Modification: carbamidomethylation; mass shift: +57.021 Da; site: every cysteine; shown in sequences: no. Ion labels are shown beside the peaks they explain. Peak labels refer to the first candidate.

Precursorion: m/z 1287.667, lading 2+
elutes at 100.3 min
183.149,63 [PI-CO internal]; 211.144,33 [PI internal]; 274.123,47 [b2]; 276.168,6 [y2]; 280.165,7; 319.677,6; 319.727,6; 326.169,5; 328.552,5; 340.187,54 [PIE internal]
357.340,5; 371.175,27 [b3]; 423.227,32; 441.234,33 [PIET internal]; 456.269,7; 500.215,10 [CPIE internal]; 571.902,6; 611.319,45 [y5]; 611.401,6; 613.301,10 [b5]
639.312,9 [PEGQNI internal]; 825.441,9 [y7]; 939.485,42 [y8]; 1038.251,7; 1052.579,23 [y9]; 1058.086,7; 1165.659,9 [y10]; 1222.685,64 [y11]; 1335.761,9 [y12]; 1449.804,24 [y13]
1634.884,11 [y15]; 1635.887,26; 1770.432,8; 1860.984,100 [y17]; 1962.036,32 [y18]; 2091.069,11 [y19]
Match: ICPIETPEGQNIGLINTLSTFTR
Match confidence: 50%
Runners-up: ICPIETPEGQNIGLLNTLSTFTR, 50%
I/L variants: identical fragment masses.

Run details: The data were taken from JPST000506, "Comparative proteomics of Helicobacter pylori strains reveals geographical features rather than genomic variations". Recorded for this sample: organism: Helicobacter pylori. The proteins underwent trypsin digestion.